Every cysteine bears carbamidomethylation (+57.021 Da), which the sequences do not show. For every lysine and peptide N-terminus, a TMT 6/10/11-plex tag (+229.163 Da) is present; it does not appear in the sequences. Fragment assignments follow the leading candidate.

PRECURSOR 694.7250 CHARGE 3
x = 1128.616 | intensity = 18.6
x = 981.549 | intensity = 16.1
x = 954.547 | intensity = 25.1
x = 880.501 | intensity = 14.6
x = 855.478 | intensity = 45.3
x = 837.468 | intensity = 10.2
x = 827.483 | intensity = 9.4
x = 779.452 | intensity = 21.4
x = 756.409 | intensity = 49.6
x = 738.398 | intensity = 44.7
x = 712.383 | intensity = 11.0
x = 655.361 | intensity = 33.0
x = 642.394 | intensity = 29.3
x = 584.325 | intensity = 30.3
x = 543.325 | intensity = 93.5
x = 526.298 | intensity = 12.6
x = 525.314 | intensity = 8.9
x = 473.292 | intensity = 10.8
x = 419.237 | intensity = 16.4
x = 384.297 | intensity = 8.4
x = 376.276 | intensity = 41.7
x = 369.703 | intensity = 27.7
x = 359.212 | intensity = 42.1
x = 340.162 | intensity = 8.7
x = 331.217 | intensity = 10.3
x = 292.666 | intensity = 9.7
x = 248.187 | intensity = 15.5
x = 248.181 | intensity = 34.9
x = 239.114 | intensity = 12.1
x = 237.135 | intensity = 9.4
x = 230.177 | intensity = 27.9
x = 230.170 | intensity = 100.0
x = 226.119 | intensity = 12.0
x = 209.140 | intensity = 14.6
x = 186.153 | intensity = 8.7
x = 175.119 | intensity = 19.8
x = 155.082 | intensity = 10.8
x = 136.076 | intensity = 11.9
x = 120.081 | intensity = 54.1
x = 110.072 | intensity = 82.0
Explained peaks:
* 110.07 = immonium H
* 120.08 = immonium F
* 175.12 = y1
* 209.14 = internal-HV-CO
* 226.12 = internal-PQ
* 230.17 = whole tag
* 237.14 = internal-HV
* 239.11 = internal-TH
* 331.22 = a1
* 340.16 = internal-TTH
* 359.21 = b1
* 525.31 = y5-H2O
* 526.30 = y5-NH3
* 543.33 = y5
* 584.33 = b3
* 642.39 = y6
* 655.36 = b4
* 738.40 = b5-H2O
* 756.41 = b5
* 779.45 = y7
* 827.48 = a6
* 837.47 = b6-H2O
* 855.48 = b6
* 880.50 = y8
* 954.55 = b7
* 981.55 = y9
* 1128.62 = y10
Rank 1: EPQATVVFTTHVPTLGR - high, 99%
Modified residues: only the fixed ones; Share of listed intensity explained: 78%; Bond coverage: 12 of 16; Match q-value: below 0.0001; Protein: Laminin subunit alpha-5 (LAMA5, O15230); Protein positions: 1282-1298; Organism: Homo sapiens; Precursor neutral mass: 2081.153 Da; Order not fixed by the main ion series: P2-Q3, P13-G16

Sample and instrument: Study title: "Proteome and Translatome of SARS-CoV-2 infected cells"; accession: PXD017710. Species: Homo sapiens. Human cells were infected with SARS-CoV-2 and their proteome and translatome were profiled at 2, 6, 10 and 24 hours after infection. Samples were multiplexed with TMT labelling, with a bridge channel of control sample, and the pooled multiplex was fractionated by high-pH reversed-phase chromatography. Sample details: run type: fraction series; material: cells; fraction: 6. Enzyme used for proteolysis: trypsin. The instrument was Q Exactive HF, and the fragmentation method was HCD.